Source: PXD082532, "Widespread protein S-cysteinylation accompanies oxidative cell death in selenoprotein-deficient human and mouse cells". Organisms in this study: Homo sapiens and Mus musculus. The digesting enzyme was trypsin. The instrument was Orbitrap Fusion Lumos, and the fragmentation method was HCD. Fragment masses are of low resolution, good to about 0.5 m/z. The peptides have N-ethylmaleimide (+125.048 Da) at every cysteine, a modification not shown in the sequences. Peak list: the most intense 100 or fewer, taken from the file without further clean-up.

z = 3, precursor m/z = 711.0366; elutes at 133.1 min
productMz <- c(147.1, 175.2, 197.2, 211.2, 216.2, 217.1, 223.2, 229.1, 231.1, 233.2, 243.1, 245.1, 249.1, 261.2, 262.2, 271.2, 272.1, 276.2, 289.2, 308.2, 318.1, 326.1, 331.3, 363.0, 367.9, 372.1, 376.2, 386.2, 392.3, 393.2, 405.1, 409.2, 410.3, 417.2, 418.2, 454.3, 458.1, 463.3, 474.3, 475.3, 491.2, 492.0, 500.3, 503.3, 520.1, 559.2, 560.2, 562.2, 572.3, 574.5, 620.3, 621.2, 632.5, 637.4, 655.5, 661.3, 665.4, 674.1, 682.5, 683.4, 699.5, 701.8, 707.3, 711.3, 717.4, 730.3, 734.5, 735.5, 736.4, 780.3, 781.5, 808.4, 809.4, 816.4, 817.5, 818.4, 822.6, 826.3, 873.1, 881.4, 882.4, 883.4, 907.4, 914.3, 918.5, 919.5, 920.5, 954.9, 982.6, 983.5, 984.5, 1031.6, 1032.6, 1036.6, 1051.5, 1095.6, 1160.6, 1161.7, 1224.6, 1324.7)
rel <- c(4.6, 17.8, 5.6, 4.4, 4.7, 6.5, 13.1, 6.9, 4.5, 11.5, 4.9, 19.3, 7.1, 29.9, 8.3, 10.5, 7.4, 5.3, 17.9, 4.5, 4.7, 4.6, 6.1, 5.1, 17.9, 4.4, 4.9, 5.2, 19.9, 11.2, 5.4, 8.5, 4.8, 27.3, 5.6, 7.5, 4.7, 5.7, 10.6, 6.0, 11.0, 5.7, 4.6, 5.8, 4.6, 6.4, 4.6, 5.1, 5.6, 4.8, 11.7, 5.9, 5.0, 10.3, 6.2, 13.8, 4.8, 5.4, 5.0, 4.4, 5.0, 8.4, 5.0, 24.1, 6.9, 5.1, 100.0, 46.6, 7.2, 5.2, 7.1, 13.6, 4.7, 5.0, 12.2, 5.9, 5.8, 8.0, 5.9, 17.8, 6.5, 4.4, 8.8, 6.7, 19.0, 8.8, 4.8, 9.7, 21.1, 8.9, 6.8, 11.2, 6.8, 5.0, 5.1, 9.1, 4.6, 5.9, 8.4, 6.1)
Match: [+42.0106]-VFQPFFVELTM[+15.9949]PYSVIR [more likely than not, 80%]
Neutral mass: 2130.088 Da
Ions assigned:
175.2  y(1)
261.2  a(2)
271.2  b(2)-H2O or y(2)-NH3
289.2  b(2)
367.9  y(6)^2
417.2  b(3)
418.2  b(3)+i
474.3  y(4)
620.3  y(5)-NH3
621.2  y(5)-NH3+i
637.4  y(5)
661.3  b(5)
699.5  b(11)^2
717.4  y(6)-NH3
734.5  y(6)
735.5  y(6)+i
808.4  b(6)
881.4  y(7)
882.4  y(7)+i
907.4  b(7)
982.6  y(8)
983.5  y(8)+i
1036.6  b(8)
1095.6  y(9)
1224.6  y(10)